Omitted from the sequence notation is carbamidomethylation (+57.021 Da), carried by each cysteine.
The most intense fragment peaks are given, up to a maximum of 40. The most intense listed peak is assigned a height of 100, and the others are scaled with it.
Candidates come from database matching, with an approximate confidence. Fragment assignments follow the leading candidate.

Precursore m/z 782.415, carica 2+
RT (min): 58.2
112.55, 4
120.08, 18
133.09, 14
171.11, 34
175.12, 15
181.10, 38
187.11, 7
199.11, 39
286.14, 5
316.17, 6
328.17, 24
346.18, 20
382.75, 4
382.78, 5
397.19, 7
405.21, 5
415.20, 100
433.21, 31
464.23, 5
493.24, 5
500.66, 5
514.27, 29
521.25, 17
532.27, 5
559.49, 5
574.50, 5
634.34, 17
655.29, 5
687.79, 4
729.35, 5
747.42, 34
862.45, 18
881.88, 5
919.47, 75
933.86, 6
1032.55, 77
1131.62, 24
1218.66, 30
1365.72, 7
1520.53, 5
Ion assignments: [(175.12, "y1"), (919.47, "y8"), (1032.55, "y9"), (1131.62, "y10"), (1218.66, "y11"), (1365.72, "y12"), (199.11, "b2"), (346.18, "b3"), (433.21, "b4"), (532.27, "b5"), (181.10, "b2-H2O"), (328.17, "b3-H2O"), (415.20, "b4-H2O"), (514.27, "b5-H2O"), (171.11, "a2"), (405.21, "a4"), (187.11, "int(SV)"), (120.08, "imm. F")]
Rank 1: TPFSVIIEAVSNMR
Reliability: good, 90%
Alternative assignments: none close
Modified residues: none
Chemical formula: C69H114N18O21S
Monoisotopic mass: 1562.8127 Da
Matched intensity: 76%
Protein: Isoform 2 of Phospholipid-transporting ATPase IB (ATP8A2, Q9NTI2-3)
Observed mass: 1562.815 Da
Order not fixed by the main ion series: T1-P2, I7-M13

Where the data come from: Peptides were produced with trypsin as the protease. Which instrument? Q Exactive.